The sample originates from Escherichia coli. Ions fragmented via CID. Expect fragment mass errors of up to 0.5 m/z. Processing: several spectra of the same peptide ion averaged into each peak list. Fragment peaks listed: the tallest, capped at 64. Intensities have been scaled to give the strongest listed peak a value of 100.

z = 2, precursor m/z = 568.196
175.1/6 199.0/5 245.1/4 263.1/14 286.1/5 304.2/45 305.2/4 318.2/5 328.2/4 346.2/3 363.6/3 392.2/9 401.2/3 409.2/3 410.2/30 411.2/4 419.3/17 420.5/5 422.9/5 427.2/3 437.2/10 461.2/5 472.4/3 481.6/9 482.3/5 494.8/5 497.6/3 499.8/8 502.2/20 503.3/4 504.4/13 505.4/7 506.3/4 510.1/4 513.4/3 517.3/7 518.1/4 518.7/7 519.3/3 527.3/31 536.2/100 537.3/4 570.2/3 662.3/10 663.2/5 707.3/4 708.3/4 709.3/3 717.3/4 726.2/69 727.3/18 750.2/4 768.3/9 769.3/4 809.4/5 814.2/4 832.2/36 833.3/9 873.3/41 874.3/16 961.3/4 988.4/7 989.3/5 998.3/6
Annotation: y1+ at 175.1 | y2+ at 304.2 | y3+ at 419.3 | y5+ at 726.2 | y6+ at 873.3 | y6++ at 437.2 | y7+ at 988.4 | y7++ at 494.8 | b2+ at 263.1 | b3+ at 410.2 | b4+ at 570.2 | b5+ at 717.3 | b6+ at 832.2 | b7+ at 961.3 | y3-H2O+ at 401.2 | y5-H2O+ at 708.3 | b2-H2O+ at 245.1 | b3-H2O+ at 392.2 | b6-H2O+ at 814.2 | b3+ M+1 at 411.2 | y5+ M+1 at 727.3 | b6+ M+1 at 833.3 | y6+ M+1 at 874.3 | y7+ M+1 at 989.3
Suggested sequence: M(ox)DFC(cam)M(ox)DER
Posterior probability: 99%
Modifications: oxidation on M1, carbamidomethylation on C4 and oxidation on M5; Matched intensity: 52%; Source protein: Bifunctional glutathionylspermidine synthetase/amidase (gss, P0AES0)